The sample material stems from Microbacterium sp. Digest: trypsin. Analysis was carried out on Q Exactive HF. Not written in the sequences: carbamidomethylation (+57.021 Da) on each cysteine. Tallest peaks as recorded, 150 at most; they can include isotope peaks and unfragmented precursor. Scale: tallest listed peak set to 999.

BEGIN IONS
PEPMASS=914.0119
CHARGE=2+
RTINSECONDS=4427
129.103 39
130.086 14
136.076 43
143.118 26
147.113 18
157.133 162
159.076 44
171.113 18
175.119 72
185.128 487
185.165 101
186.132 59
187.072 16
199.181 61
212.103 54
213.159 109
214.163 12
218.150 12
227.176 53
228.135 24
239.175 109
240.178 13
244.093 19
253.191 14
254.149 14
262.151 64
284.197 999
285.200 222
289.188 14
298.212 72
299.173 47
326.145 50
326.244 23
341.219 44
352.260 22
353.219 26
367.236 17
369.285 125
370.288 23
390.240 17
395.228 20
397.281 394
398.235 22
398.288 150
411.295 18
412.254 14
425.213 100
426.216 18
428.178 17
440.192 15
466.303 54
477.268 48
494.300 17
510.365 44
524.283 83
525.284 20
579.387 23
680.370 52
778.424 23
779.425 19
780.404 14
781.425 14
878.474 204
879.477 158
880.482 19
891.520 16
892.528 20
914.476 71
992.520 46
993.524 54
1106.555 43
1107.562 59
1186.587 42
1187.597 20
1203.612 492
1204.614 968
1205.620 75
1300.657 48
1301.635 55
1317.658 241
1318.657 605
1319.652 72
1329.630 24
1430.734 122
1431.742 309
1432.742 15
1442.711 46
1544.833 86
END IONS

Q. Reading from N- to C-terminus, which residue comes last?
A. R (arginine).

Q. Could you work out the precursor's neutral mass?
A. Evaluating 2 × (m/z − 1.00728) gives 1826.009 Da.

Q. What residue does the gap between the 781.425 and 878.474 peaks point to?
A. Peak-to-peak difference 97.049; matches proline (P), residue mass 97.053.

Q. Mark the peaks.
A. 175.119 y1 +R, 262.151 y2 +S, 425.213 y3 +Y, 524.283 y4 +V, 680.370 y6 +GV, 781.425 y7 +T, 878.474 y8 +P, 992.520 y9 +N, 1106.555 y10 +N, 1203.612 y11 +P, 1317.658 y12 +N, 1430.734 y13 +I, 185.128 b2 +AL, 284.197 b3 +V, 397.281 b4 +I, 510.365 b5 +I, 1186.587 y11-NH3, 157.133 a2, 369.285 a4, 159.076 internal TG, 185.165 internal LV-CO, 199.181 internal II-CO, 212.103 internal NP, 213.159 internal LV, 227.176 internal II, 228.135 internal IN, 326.145 internal NPN, 326.244 internal LVI, 341.219 internal IIN, 440.192 internal NPNN, 136.076 imm Y, 186.132 b2 iso1, 214.163 internal LV iso1, 285.200 b3 iso1, 370.288 a4 iso1, 398.288 b4 iso1, 426.216 y3 iso1, 525.284 y4 iso1, 879.477 y8 iso1, 880.482 y8 iso2, 993.524 y9 iso1, 1107.562 y10 iso1, 1187.597 y11-NH3 iso1

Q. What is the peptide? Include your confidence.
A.
1. ALVIINPNNPTGVVYSR	99%